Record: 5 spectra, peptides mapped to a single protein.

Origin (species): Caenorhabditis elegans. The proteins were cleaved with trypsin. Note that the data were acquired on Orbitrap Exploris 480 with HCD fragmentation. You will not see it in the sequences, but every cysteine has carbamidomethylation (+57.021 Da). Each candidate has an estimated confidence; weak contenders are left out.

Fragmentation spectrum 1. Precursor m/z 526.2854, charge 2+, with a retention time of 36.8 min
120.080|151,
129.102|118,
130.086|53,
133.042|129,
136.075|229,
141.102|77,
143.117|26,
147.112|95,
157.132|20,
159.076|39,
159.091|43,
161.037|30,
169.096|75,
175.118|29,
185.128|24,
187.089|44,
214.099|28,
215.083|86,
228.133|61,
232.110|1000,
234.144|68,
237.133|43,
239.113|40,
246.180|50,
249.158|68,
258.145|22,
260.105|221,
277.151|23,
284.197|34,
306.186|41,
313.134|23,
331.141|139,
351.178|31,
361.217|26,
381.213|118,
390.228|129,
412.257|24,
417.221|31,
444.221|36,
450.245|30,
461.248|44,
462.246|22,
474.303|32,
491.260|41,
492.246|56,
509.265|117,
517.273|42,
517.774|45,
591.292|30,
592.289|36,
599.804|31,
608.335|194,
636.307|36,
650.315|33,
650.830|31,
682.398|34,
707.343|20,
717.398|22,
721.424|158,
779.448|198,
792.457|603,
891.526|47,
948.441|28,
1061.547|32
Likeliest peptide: CVALVQFSK (prob. 0.99)
Ions assigned: 120.080 immonium F | 129.102 y1-H2O | 130.086 y1-NH3 | 133.042 a1 | 147.112 y1 | 157.132 int(AL-CO) | 185.128 int(AL) | 228.133 int(VQ) | 232.110 a2 | 234.144 y2 | 260.105 b2 | 284.197 int(VAL) | 313.134 b3-H2O | 331.141 b3 | 361.217 y6++ | 381.213 y3 | 444.221 b4 | 491.260 y4-H2O | 492.246 y4-NH3 | 509.265 y4 | 517.273 prec-H2O++ | 517.774 prec-NH3++ | 608.335 y5 | 721.424 y6 | 792.457 y7 | 891.526 y8

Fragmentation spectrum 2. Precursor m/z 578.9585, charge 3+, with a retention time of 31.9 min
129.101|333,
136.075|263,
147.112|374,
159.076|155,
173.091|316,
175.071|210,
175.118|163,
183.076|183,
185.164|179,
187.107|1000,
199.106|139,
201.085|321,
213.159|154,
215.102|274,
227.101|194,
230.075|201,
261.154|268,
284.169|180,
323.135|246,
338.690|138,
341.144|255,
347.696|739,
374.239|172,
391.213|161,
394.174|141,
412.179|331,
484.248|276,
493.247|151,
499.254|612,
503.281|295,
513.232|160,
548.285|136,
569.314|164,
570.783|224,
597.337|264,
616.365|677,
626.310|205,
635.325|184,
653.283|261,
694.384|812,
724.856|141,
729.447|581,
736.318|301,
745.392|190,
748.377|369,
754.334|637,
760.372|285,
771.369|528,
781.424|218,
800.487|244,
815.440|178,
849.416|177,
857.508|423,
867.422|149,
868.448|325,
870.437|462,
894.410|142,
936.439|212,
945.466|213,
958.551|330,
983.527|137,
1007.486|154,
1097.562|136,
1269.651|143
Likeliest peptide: DSEAHLTISSPLEAHK (prob. 0.99)
Ions assigned: 129.101 y1-H2O | 147.112 y1 | 175.071 a2 | 284.169 y2 | 338.690 y6-H2O++ | 347.696 y6++ | 391.213 y7++ | 484.248 y4 | 597.337 y5 | 626.310 b12++ | 653.283 b6 | 694.384 y6 | 736.318 b7-H2O | 754.334 b7 | 781.424 y7 | 849.416 b8-H2O | 867.422 b8 | 868.448 y8 | 936.439 b9-H2O

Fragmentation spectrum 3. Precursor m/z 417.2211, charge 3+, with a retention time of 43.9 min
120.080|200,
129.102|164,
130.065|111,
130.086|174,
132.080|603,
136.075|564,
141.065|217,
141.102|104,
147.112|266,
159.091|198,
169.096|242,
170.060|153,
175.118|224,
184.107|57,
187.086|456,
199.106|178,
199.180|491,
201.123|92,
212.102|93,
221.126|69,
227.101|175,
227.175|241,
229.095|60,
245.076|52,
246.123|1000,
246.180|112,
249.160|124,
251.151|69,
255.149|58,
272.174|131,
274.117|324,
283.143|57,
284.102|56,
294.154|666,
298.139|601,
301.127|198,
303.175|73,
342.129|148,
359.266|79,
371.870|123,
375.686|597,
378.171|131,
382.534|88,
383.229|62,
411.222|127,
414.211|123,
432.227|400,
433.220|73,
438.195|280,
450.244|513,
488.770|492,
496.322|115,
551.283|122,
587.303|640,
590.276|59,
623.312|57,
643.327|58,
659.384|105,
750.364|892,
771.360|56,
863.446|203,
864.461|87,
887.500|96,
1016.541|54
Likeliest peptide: SWLLYHFQR (prob. 0.99)
Ions assigned: 120.080 immonium F | 136.075 immonium Y | 159.091 immonium W | 175.118 y1 | 199.180 int(LL-CO) | 227.175 int(LL) | 246.123 a2 | 274.117 b2 | 294.154 y4++ | 301.127 int(YH) | 303.175 y2 | 375.686 y5++ | 414.211 int(LYH) | 432.227 y6++ | 433.220 y3-NH3 | 450.244 y3 | 488.770 y7++ | 587.303 y4 | 750.364 y5 | 863.446 y6

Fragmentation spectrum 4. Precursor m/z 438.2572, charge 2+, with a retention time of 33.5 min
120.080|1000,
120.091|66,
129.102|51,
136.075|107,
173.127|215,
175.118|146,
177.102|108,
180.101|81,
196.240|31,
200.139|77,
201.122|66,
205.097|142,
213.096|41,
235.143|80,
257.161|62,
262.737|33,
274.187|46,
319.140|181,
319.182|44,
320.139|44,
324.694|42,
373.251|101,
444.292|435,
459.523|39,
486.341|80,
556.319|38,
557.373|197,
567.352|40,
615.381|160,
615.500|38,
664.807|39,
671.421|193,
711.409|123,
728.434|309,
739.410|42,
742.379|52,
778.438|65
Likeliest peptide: FGNLAVVR (prob. 0.99)
Ions assigned: 120.080 immonium F | 175.118 y1 | 177.102 a2 | 205.097 b2 | 257.161 y2-NH3 | 274.187 y2 | 319.140 b3 | 373.251 y3 | 444.292 y4 | 557.373 y5 | 671.421 y6 | 711.409 y7-NH3 | 728.434 y7

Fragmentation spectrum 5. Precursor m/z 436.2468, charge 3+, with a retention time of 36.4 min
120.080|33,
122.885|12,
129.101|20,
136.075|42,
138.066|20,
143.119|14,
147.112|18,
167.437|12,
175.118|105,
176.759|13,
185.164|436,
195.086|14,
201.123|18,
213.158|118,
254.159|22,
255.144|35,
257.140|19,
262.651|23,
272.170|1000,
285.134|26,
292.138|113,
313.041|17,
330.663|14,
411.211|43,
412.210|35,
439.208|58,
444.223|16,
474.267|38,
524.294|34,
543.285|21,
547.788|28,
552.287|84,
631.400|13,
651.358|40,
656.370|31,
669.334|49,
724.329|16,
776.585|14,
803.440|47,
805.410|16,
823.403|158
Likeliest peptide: IVPGHFLVGDPR (prob. 0.99)
Ions assigned: 120.080 immonium F | 175.118 y1 | 185.164 a2 | 195.086 int(GH) | 213.158 b2 | 254.159 y2-H2O | 255.144 y2-NH3 | 257.140 int(HF-CO) | 272.170 y2 | 285.134 int(HF) | 292.138 int(PGH) | 439.208 int(PGHF) | 543.285 y5 | 547.788 y10++ | 552.287 int(PGHFL) | 651.358 b6 | 656.370 y6 | 803.440 y7

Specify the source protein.
Splicing factor 3B subunit 3 (teg-4, O44985).

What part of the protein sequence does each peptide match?
IVPGHFLVGDPR (116-127), DSEAHLTISSPLEAHK (148-163), SWLLYHFQR (712-720), CVALVQFSK (884-892), FGNLAVVR (1053-1060).

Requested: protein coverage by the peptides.
They cover 4% of the protein, 54 of its 1220 residues.